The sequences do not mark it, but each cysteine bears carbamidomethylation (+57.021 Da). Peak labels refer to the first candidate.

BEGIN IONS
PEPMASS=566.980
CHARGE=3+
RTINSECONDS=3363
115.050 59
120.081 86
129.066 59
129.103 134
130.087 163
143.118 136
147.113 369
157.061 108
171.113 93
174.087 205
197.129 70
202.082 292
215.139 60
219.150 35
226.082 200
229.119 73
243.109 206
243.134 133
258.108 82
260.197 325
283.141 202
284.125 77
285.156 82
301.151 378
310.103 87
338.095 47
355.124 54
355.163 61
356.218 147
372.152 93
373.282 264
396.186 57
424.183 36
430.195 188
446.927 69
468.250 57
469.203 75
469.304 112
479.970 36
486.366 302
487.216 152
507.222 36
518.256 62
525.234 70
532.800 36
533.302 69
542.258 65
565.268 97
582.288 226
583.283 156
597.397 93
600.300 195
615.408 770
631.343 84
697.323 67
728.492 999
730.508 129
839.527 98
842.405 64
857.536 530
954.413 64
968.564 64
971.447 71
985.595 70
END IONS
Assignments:
- 147.11: y1 +K
- 260.20: y2 +I
- 373.28: y3 +I
- 486.37: y4 +I
- 615.41: y5 +E
- 728.49: y6 +I
- 857.54: y7 +E
- 985.60: y8 +Q
- 202.08: b2 +NS
- 301.15: b3 +V
- 430.20: b4 +E
- 487.22: b5 +G
- 600.30: b6 +L
- 842.41: b8 +NQ
- 971.45: b9 +E
- 129.10: y1-H2O
- 130.09: y1-NH3
- 597.40: y5-H2O
- 839.53: y7-H2O
- 968.56: y8-NH3
- 283.14: b3-H2O
- 284.13: b3-NH3
- 469.20: b5-H2O
- 582.29: b6-H2O
- 697.32: b7-NH3
- 954.41: b9-NH3
- 174.09: a2
- 143.12: GL-CO internal
- 171.11: GL internal
- 215.14: EI-CO internal
- 229.12: VE internal
- 243.11: NQ internal
- 243.13: EI internal
- 258.11: QE internal
- 285.16: GLN internal
- 356.22: IEI internal
- 372.15: NQE internal
- 469.30: IEII internal
Candidate sequences:
* NSVEGLNQEIEIIIK	high
PTMs: none | Molecular formula: C74H127N19O26 | Theoretical neutral mass: 1697.9200 Da | Intensity explained: 80% | Cleavages seen: 13 of 14 | From protein: Protein FAM117B (FAM117B, Q6P1L5) | Location: 344-358 | Organism: Homo sapiens | Order not fixed by the main ion series: N1-S2

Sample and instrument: Organism of origin: Homo sapiens. Digestion of the proteins employed trypsin. These are HCD spectra.